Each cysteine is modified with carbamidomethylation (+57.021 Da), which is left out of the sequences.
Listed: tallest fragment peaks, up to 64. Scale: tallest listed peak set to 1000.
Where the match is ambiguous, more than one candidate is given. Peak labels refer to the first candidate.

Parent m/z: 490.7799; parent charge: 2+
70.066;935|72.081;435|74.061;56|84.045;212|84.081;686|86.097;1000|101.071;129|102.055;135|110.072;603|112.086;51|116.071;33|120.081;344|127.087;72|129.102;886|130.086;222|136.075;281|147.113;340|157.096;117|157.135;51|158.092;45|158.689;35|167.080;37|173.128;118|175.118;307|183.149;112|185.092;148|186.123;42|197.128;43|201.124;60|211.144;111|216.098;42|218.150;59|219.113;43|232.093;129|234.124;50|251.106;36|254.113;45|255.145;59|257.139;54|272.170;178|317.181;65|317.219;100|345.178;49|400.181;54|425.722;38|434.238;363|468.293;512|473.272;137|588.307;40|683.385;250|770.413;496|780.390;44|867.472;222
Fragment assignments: {"y1 +R": 175.118, "y2 +P": 272.170, "y4 +PV": 468.293, "y6 +SQ": 683.385, "y7 +S": 770.413, "y8 +P": 867.472, "y8^2+": 434.238, "b2 +IP": 211.144, "y1-NH3": 158.092, "y2-NH3": 255.145, "y8-NH3^2+": 425.722, "a2": 183.149, "internal PS-CO": 157.096, "internal PS-H2O": 167.080, "internal PS": 185.092, "internal PV": 197.128, "internal SQ": 216.098, "internal PSSQ": 400.181, "P immonium": 70.066, "V immonium": 72.081, "Q-NH3 immonium": 84.045, "L/I immonium": 86.097, "Q immonium": 101.071, "R-NH3 immonium": 112.086}
Candidate: IPSSQPVPR - 0.99
Mods: none
Formula: C43H73N13O13
Theoretical neutral mass: 979.5451 Da
Precursor mass error: +0.2 ppm
Backbone bonds with an ion: 6 of 8
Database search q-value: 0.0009
Observed mass: 979.545 Da

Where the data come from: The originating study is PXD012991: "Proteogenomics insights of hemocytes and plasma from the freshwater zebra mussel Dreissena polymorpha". The sample material stems from Dreissena polymorpha. Protein digestion was performed with trypsin. MS instrument: Q Exactive.